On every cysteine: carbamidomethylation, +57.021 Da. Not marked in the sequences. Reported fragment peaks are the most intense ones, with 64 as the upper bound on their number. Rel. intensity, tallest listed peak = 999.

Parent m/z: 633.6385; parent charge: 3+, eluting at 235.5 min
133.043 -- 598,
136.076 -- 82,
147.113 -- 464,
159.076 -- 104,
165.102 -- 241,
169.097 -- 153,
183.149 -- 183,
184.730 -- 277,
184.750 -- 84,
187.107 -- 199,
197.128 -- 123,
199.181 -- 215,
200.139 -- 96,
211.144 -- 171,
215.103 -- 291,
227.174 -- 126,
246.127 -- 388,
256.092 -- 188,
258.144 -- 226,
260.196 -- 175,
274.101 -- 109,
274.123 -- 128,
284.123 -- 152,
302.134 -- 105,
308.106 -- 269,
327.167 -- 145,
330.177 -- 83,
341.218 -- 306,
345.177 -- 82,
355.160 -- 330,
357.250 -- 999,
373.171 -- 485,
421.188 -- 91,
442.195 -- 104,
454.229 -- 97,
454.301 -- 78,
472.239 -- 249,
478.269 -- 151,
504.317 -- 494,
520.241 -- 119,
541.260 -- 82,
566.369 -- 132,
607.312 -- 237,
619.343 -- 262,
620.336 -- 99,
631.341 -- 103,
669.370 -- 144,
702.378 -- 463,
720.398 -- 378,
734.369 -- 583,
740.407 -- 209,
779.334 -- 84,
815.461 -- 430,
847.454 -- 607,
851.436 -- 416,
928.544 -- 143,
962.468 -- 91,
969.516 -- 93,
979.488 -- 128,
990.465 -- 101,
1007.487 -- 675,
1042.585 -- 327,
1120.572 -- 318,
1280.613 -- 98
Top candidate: VDSAVFCLCLDDFPIK
Match confidence: secure, 99%
Other contenders: none in contention
Monoisotopic mass: 1897.8954 Da
Intensity explained: 61%
Protein: Carnitine O-palmitoyltransferase 2, mitochondrial (CPT2, P23786)
Position in protein: 318-333
Measured neutral mass: 1897.894 Da
What each peak is: 357.250 y3, 1007.487 y8, 847.454 y7, 133.043 Imm-C(cam), 734.369 y6, 504.317 y4, 373.171 b4, 147.113 y1, 246.127 int(CL-28), 355.160 b4-18, 1120.572 y9, 215.103 b2, 308.106 int(FC), 619.343 y5, 472.239 b5, 258.144 int(SAV), 187.107 a2, 256.092 int(DSA-18), 183.149 int(PI-28), 260.196 y2, 211.144 int(PI), 284.123 b3-18, 274.123 int(CL), 274.101 int(DSA), 302.134 b3, 159.076 int(SA), 990.465 y8-17, 454.229 b5-18, 421.188 int(FCL), 779.334 b7, 345.177 a4

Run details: Sample origin: Homo sapiens. The sample: material: high-grade serous ovarian tumour tissue; clinical group: high-grade serous ovarian cancer. The proteins had been digested by trypsin. Ions fragmented via HCD.